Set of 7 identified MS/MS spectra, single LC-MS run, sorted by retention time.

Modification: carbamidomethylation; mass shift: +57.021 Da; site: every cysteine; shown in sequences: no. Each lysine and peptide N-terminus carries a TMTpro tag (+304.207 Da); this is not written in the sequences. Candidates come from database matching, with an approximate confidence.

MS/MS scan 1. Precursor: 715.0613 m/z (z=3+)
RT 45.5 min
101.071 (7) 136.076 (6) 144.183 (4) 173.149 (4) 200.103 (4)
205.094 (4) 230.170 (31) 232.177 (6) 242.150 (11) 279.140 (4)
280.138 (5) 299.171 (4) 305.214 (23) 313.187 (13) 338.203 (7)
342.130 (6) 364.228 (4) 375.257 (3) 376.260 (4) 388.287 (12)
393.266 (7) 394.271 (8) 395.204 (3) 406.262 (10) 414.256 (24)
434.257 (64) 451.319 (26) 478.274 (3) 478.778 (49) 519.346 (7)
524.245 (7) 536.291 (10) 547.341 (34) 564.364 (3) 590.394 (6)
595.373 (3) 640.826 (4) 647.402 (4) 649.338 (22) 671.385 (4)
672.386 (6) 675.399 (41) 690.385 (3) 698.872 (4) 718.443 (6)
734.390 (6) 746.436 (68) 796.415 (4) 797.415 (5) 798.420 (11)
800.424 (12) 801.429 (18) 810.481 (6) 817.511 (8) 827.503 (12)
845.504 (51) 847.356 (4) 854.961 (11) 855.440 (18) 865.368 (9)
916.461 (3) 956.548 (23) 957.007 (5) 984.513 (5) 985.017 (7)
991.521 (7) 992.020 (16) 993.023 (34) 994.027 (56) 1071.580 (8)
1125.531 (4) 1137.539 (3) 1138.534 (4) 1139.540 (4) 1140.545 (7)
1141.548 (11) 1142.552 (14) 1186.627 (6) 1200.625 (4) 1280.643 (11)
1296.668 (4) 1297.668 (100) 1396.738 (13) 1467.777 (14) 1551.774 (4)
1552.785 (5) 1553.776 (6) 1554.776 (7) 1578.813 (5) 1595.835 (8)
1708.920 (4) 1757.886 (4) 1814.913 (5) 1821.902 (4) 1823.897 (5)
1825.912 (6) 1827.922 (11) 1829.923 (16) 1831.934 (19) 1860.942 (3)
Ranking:
1. EIQAVPEDEGYRK with an M+1 precursor: 0.99
Fragment annotation: y8 (1297.668), b4 (746.436), b1 (434.257), b5 (845.504), y5++ (478.778), b3 (675.399), b2 (547.341), y1 (451.319), y4++ (414.256), y5 (956.548), intact tag (305.214), y8++ (649.338), y10 (1467.777), y9 (1396.738), internal IQA (313.187), y4 (827.503), internal IQ (242.150), y8-NH3 (1280.643), y11++ (798.420), y12++ (854.961), a1 (406.262), y6++ (536.291), prec++ (1071.580), y11 (1595.835), a5 (817.511), a2 (519.346), immonium Q (101.071), internal PED (342.130), y2-NH3 (590.394), a4 (718.443), b8 (1186.627), immonium Y (136.076), y4-NH3 (810.481), y10++ (734.390), y11-NH3 (1578.813), internal QAV (299.171), a3 (647.402), y8-NH3++ (640.826), internal QA (200.103), y9++ (698.872), y12 (1708.920), y7 (1200.625)

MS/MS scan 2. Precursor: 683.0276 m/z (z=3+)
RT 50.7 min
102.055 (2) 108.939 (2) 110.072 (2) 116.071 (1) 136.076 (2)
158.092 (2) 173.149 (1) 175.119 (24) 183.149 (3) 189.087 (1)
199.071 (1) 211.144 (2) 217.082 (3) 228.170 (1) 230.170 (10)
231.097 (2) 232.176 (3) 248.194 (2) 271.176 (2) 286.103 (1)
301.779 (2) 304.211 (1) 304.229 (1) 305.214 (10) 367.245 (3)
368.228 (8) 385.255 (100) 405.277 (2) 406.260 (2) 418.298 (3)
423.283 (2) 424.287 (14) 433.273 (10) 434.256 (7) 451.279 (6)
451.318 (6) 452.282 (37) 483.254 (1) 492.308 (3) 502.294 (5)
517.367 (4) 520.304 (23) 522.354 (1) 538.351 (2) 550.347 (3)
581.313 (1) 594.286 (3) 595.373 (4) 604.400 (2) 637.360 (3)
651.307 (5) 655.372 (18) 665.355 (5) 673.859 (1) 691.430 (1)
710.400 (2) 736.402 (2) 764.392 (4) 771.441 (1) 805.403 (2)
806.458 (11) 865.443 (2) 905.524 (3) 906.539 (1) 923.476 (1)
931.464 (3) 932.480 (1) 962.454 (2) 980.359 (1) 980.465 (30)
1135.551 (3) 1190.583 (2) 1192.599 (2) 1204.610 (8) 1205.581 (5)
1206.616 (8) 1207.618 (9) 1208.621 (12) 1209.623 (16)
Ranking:
1. LVSSDVTDSEN(deam)GSK: 0.90
Fragment annotation: b9 iso1 (1209.623), b9 (1208.621), b5 (806.458), intact tag (305.214), y1 (451.318), y3 (595.373), b2 (517.367), b1 (418.298), b6 (905.524), y4 (710.400), immonium E (102.055), y2 (538.351), b3 (604.400), b4 (691.430)

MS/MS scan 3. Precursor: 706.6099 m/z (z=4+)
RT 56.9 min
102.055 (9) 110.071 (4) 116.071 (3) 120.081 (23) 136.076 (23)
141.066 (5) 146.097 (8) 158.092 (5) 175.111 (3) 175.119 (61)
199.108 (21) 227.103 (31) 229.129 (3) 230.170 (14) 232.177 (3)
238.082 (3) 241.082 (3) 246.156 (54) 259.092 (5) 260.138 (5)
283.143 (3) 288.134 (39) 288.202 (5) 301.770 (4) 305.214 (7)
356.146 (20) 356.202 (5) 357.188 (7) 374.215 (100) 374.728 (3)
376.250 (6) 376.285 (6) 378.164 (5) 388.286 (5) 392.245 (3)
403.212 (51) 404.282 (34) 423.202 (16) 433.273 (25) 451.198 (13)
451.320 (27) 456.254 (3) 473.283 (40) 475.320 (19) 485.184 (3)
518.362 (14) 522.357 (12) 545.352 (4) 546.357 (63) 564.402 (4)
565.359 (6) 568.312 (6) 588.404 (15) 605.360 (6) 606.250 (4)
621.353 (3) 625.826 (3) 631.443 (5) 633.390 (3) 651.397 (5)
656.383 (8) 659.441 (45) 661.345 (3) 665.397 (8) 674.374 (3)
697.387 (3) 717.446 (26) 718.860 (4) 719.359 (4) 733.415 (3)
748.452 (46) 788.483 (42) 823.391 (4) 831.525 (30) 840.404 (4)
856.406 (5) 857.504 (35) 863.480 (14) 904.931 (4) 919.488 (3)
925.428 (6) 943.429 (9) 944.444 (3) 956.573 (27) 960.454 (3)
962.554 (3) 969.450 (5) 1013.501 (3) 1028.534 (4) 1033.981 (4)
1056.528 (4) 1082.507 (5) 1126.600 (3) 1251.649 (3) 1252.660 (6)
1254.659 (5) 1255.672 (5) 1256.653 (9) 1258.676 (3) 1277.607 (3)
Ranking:
1. AGLLPEEENEDADQGKDPMR with an M+1 precursor: 0.99
Fragment annotation: b3 (546.357), y1 (175.119), y3 (403.212), b4 (659.441), b2 (433.273), internal PEE (356.146), a3 (518.362), immonium E (102.055), intact tag (305.214), b1 (376.250), y7++ (568.312), internal GKD (605.360), a4 (631.443), y1-NH3 (158.092), y14++ (969.450), y16++ (1082.507), y10++ iso1 (719.359), y12++ (840.404), y10++ (718.860), y13++ (904.931), y15++ (1033.981), internal DQGK (733.415), y9++ (661.345), y8++ (625.826)

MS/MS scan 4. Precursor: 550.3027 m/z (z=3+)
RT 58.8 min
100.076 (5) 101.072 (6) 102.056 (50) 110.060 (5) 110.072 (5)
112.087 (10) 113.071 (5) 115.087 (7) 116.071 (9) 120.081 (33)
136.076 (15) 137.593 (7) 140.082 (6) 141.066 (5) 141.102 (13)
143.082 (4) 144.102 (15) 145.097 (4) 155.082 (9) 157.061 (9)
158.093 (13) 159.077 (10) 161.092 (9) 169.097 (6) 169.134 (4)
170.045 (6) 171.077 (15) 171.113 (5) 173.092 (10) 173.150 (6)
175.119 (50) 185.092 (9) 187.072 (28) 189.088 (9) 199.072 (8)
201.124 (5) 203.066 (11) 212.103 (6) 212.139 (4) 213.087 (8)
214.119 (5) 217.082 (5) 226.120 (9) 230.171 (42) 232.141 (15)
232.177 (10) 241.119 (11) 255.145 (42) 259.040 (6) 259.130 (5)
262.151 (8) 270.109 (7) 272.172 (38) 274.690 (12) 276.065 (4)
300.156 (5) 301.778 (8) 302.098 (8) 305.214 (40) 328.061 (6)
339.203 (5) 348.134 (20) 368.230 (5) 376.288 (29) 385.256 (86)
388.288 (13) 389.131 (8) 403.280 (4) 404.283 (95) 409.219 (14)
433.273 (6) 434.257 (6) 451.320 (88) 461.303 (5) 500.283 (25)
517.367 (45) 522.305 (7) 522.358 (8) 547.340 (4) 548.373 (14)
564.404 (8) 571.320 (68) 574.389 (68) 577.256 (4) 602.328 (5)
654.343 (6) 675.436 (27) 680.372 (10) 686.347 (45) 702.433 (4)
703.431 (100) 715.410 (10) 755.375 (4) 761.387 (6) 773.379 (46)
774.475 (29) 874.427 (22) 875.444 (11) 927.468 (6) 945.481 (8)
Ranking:
1. VLGEATSDADLPR with an M+1 precursor: 0.99
Fragment annotation: b4 (703.431), b1 (404.283), y3 (385.256), b3 (574.389), y5 (571.320), immonium E (102.056), y1 (175.119), y7 (773.379), y6 (686.347), b2 (517.367), y2-NH3 (255.145), intact tag (305.214), y2 (272.172), a1 (376.288), b5 (774.475), internal GE (187.072), a4 (675.436), y4 (500.283), y8 (874.427), internal TS-H2O (171.077), y1-NH3 (158.093), internal SD (203.066), internal AT (173.092), immonium R-NH3 (112.087), internal GE-CO (159.077), internal AT-H2O (155.082), internal TS (189.088), internal TS-CO (161.092), internal DAD (302.098), internal SDAD (389.131), y3-NH3 (368.230), internal LGE (300.156), internal LG (171.113), internal AT-CO (145.097), y7-H2O (755.375)

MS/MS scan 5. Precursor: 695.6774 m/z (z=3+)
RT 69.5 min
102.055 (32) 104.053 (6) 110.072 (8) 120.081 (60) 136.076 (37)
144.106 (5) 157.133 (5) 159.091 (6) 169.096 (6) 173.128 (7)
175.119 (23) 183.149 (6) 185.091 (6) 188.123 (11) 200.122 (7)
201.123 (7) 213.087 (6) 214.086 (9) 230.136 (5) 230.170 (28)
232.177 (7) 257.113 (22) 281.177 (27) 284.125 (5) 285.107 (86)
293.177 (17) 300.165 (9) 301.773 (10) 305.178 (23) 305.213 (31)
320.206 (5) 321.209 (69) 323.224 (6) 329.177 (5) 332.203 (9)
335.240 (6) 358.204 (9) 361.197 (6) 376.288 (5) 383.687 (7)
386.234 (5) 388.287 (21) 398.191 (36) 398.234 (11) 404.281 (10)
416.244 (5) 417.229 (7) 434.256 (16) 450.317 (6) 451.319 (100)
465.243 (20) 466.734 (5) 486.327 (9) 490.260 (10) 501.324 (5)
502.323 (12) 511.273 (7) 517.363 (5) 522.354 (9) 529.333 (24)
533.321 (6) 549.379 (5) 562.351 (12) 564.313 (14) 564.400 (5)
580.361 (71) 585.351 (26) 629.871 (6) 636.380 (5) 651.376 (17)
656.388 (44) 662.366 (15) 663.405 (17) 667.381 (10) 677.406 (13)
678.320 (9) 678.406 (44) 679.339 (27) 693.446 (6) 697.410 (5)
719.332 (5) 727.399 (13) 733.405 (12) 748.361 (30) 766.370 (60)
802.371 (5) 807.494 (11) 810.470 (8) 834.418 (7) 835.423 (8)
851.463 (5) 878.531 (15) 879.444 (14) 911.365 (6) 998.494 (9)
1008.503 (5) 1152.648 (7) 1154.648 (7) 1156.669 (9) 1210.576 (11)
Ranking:
1. CVDSIESDFM(ox)EK with an M+1 precursor: 0.99
Fragment annotation: y1 (451.319), y2 (580.361), b4 (766.370), immonium F (120.081), immonium E (102.055), intact tag (305.213), b4-H2O (748.361), b3 (679.339), b1 (465.243), b2 (564.313), y3 (727.399), y2-H2O (562.351), y4-CH4SO (810.470), immonium M (104.053), b6 (1008.503)

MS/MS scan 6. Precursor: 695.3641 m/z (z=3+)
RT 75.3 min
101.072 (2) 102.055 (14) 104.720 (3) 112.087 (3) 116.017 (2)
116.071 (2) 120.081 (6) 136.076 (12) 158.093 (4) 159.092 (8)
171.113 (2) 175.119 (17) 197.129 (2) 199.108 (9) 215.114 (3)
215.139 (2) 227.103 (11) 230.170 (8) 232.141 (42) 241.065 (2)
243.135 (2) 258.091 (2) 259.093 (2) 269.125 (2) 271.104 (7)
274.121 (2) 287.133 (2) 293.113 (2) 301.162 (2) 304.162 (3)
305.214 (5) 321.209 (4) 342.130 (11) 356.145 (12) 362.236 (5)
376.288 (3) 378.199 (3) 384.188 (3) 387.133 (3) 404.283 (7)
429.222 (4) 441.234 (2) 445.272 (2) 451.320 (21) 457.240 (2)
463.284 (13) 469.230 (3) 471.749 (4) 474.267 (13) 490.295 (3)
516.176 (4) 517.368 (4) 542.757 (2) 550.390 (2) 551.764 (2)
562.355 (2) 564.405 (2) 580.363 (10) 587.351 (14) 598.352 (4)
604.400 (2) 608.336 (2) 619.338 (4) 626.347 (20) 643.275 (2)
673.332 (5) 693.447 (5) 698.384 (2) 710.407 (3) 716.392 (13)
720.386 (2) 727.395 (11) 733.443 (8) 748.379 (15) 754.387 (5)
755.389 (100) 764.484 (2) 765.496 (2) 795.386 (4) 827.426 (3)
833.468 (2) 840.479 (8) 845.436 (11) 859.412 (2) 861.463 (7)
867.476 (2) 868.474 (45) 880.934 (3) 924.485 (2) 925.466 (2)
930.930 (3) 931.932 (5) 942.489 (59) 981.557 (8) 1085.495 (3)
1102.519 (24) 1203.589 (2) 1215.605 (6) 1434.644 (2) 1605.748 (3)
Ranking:
1. GTYEIICPEEIGLER with an M+1 precursor: 0.99
Fragment annotation: b4 (755.389), y8 (942.489), b5 (868.474), y9 (1102.519), b3 (626.347), y1 (175.119), y5 (587.351), immonium E (102.055), b2 (463.284), y6 (716.392), y4 (474.267), internal PEE (356.145), immonium Y (136.076), y7 (845.436), internal PE (227.103), a4 (727.395), internal PE-CO (199.108), b6 (981.557), a5 (840.479), y10 (1215.605), intact tag (305.214), b1 (362.236), y8++ (471.749), y1-NH3 (158.093), a3 (598.352), internal CPEE (516.176), internal CPE (387.133), internal PEEI (469.230), immonium R-NH3 (112.087), y2 (304.162), y7-H2O (827.426), y9-NH3 (1085.495), internal EE (259.093), internal IC (274.121), y8-NH3 (925.466), internal YE (293.113), y9++ (551.764), internal EI-CO (215.139), y2-NH3 (287.133), internal IG (171.113), y6-H2O (698.384), b2-H2O (445.272), internal CP (258.091), y9-H2O++ (542.757), y8-H2O (924.485), internal EI (243.135), b3-H2O (608.336), y4-NH3 (457.240)

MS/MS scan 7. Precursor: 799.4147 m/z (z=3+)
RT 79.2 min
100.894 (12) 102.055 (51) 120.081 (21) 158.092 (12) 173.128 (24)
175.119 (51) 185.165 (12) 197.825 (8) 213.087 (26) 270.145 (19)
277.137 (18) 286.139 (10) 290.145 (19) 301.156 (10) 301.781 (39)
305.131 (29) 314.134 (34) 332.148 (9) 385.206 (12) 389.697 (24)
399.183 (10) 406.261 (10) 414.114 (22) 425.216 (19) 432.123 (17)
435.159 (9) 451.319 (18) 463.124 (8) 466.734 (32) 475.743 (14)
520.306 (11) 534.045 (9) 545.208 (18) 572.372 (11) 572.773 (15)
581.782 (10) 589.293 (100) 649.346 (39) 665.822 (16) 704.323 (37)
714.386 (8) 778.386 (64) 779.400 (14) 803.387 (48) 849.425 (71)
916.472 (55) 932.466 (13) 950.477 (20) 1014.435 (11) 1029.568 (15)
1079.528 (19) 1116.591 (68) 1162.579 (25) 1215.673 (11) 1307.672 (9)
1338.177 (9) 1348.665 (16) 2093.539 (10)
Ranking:
1. TNEEATETVSILVDGLEDR with an M+1 precursor: 0.99
Fragment annotation: y5 (589.293), b5 (849.425), y10 (1116.591), b4 (778.386), y8 (916.472), y1 (175.119), immonium E (102.055), y7 (803.387), b3 (649.346), y6 (704.323), b6 (950.477), y2 (290.145), b7 (1079.528), b10-H2O (1348.665), y9 (1029.568), b6-H2O (932.466), internal LVDG (385.206), y1-NH3 (158.092), y11 (1215.673), b2 (520.306), b1 (406.261), internal DGL (286.139)

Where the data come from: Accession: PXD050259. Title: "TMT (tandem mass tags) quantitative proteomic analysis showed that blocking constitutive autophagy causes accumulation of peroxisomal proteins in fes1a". Species sampled: Arabidopsis thaliana. Conditions of this sample: material: seedlings; medium: MS solid medium. Proteolysis: trypsin. Mass spectrometer: Q Exactive HF. Fragmentation method: HCD.